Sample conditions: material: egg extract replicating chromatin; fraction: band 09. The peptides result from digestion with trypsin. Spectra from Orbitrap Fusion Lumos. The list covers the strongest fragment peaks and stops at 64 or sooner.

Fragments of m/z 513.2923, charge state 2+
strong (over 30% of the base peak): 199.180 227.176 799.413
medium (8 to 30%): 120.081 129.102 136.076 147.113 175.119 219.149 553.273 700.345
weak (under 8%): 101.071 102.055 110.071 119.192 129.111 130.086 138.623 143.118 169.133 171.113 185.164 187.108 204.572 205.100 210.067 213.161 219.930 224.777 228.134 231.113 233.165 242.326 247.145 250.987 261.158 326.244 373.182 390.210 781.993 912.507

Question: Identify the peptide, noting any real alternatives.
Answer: IIVFYSQR
Posterior probability: 90%
Could also be: LLVYFQSR - 10%

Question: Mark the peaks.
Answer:
| m/z | ion |
|---|---|
| 101.071 | imm Q |
| 120.081 | imm F |
| 136.076 | imm Y |
| 175.119 | y1 |
| 185.164 | internal-IV-CO |
| 199.180 | a2 |
| 213.161 | internal-IV |
| 219.149 | internal-VF-CO |
| 227.176 | b2 |
| 247.145 | internal-VF |
| 326.244 | b3 |
| 373.182 | y3-NH3 |
| 390.210 | y3 |
| 553.273 | y4 |
| 700.345 | y5 |
| 799.413 | y6 |

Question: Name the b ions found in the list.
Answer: b2 and b3.

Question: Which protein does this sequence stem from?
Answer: Afamin (LOC108711114, A0A8J1N0E0), residues 58 to 65.

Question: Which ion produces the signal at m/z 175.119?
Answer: m/z 175.119 is identified as y1, representing the last residue (R), charge 1+.